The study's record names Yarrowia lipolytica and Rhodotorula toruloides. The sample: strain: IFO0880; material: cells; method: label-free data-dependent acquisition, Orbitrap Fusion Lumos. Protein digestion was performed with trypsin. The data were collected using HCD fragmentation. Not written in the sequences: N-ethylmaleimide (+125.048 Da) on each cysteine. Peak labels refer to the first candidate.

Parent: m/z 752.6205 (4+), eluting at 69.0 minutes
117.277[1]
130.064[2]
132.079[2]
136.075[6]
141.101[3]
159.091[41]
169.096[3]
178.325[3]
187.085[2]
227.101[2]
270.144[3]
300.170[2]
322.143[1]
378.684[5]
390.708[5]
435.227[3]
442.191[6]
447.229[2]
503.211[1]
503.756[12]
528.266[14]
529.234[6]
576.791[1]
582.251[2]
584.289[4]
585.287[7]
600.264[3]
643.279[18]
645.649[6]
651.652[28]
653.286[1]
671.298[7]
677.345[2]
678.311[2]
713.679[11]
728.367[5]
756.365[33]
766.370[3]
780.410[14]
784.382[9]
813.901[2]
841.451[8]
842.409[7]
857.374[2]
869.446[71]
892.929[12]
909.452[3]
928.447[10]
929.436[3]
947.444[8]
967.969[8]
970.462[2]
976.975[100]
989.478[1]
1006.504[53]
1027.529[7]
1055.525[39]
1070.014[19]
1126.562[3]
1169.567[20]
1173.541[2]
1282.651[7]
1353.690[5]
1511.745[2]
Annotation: 976.975 y19 2+ | 869.446 b8 | 1006.504 y9 | 159.091 Imm-W | 1055.525 b9 | 756.365 b7 | 651.652 y19 3+ | 1169.567 y10 | 1070.014 y20 2+ | 643.279 b6 | 780.410 y7 | 528.266 b9 2+ | 503.756 y9 2+ | 892.929 y17 2+ | 713.679 y20 3+ | 928.447 y18 2+ | 967.969 y19-H2O 2+ | 841.451 a8 | 585.287 y10 2+ | 1282.651 y11 | 842.409 y16 2+ | 1027.529 a9 | 529.234 b5 | 442.191 int(PATGD) | 136.075 Imm-Y | 1353.690 y12 | 390.708 y7 2+ | 728.367 a7 | 378.684 b7 2+ | 584.289 y5 | 169.096 int(PA) | 435.227 b8 2+ | 909.452 y8 | 270.144 int(PAT) | 1126.562 y21 2+ | 141.101 int(PA-CO) | 227.101 int(PE) | 447.229 y4 | 677.345 y12 2+ | 1511.745 y14 | 813.901 y15 2+ | 300.170 int(LW) | 322.143 b6 2+ | 989.478 y9-NH3 | 576.791 b10 2+
Peptide: RDAADNILWPATGDSAALYPEPVHNTGR [0.99]
Elemental formula: C131H199N39O43; Calculated monoisotopic mass: 3006.4584 Da; Error: -1.8 ppm; Matched intensity: 91%; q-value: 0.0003